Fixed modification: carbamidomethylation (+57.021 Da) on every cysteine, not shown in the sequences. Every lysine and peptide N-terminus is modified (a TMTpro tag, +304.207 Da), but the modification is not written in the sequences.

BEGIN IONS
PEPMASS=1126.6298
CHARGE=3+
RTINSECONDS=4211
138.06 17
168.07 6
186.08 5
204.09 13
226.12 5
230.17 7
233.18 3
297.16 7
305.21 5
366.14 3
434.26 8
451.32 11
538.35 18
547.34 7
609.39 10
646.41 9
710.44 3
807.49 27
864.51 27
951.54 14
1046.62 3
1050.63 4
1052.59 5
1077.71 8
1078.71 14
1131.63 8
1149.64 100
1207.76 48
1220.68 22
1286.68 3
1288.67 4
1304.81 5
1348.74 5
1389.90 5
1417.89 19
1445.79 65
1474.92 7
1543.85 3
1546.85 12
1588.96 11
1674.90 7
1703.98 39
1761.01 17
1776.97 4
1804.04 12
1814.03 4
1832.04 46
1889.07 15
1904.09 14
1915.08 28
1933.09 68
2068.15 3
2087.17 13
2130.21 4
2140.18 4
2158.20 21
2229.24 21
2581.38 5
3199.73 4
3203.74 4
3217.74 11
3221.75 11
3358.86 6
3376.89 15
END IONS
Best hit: ELVKEPLGNDGATPGAAPTSGPTASK [confident]
Modifications: only the fixed ones; Formula: C129[13C]21H248N32[15N]6O48; Calculated mass: 3376.8660 Da; Matched intensity: 81%; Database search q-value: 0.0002; Organism: Rattus norvegicus; Precursor neutral mass: 3376.868 Da; Order not fixed by the main ion series: none
Labelled peaks:
| m/z | ion |
|---|---|
| 226.12 | int PGA |
| 297.16 | int PGAA |
| 305.21 | cleaved tag |
| 434.26 | b1 |
| 451.32 | y1 |
| 538.35 | y2 |
| 547.34 | b2 |
| 609.39 | y3 |
| 646.41 | b3 |
| 710.44 | y4 |
| 807.49 | y5 |
| 864.51 | y6 |
| 951.54 | y7 |
| 1052.59 | y8 |
| 1078.71 | b4 |
| 1131.63 | y9-H2O |
| 1149.64 | y9 |
| 1207.76 | b5 |
| 1220.68 | y10 |
| 1304.81 | b6 |
| 1348.74 | y12 |
| 1389.90 | a7 |
| 1417.89 | b7 |
| 1445.79 | y13 |
| 1474.92 | b8 |
| 1546.85 | y14 |
| 1588.96 | b9 |
| 1674.90 | y16 |
| 1703.98 | b10 |
| 1761.01 | b11 |
| 1804.04 | a12 |
| 1814.03 | b12-H2O |
| 1832.04 | b12 |
| 1915.08 | b13-H2O |
| 1933.09 | b13 |
| 2087.17 | b15 |
| 2130.21 | a16 |
| 2140.18 | b16-H2O |
| 2158.20 | b16 |
| 2229.24 | b17 |

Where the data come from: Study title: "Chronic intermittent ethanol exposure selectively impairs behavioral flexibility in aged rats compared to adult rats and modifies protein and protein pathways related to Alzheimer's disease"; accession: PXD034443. Sample from Rattus norvegicus. Recorded for this sample: material: hippocampus; time: young adult (8 weeks old at start); tmt mix: ethanol gavage and water gavage rats; fraction: 2. Cleavage enzyme: trypsin. The mass spectrometer was Q Exactive HF.